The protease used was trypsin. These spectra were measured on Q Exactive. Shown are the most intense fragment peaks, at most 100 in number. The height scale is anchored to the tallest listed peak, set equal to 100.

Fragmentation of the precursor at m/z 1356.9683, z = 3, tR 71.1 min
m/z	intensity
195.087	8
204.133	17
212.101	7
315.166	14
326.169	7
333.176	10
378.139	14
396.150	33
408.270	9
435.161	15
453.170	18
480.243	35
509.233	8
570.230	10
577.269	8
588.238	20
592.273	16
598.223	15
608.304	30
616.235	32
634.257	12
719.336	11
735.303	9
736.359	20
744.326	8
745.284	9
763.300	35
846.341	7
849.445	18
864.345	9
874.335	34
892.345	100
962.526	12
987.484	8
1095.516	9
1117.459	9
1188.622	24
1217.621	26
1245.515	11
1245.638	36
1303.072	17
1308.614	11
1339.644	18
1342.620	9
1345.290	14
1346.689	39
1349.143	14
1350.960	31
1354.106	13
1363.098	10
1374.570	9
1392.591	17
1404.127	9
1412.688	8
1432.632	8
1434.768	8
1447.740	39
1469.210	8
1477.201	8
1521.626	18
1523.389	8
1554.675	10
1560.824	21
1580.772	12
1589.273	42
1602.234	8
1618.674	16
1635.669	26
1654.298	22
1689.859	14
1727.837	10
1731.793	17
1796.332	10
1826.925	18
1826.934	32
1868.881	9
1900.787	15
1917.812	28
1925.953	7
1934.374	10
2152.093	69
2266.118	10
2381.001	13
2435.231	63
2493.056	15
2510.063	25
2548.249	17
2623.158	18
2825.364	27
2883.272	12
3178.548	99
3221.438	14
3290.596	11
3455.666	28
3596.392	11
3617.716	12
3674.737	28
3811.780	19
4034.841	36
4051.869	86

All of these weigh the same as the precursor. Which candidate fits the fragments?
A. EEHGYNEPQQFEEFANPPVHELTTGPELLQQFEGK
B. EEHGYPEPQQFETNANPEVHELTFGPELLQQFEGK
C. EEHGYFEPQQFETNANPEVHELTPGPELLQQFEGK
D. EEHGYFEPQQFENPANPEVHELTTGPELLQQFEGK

D.

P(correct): 0.99
Peak assignments: 204.133 [y2], 333.176 [y3], 480.243 [y4], 608.304 [y5], 736.359 [y6], 849.445 [y7], 962.526 [y8], 1188.622 [y10], 1245.638 [y11], 1346.689 [y12], 1447.740 [y13], 1560.824 [y14], 1689.859 [y15], 1826.925 [y16], 2152.093 [y19], 2266.118 [y20], 1217.621 [y22(2+)], 2548.249 [y23], 1412.688 [y25(2+)], 1589.273 [y28(2+)], 396.150 [b3], 453.170 [b4], 616.235 [b5], 763.300 [b6], 892.345 [b7], 1117.459 [b9], 1245.515 [b10], 1392.591 [b11], 1521.626 [b12], 1635.669 [b13], 1917.812 [b16], 315.166 [y3-H2O], 719.336 [y6-NH3], 1580.772 [y28-NH3(2+)], 378.139 [b3-H2O], 435.161 [b4-H2O], 598.223 [b5-H2O], 745.284 [b6-H2O], 874.335 [b7-H2O], 1374.570 [b11-H2O], 1900.787 [b16-NH3], 1303.072 [b22-NH3(2+)], 1404.127 [b24-NH3(2+)], 1432.632 [b25-NH3(2+)], 588.238 [a5], 735.303 [a6], 864.345 [a7], 1350.960 [parent-H2O(3+)], 195.087 [internal-HG], 212.101 [internal-NP], 326.169 [internal-PEV], 509.233 [internal-PANPE], 592.273 [internal-PEVHE], 744.326 [internal-PQQFEN]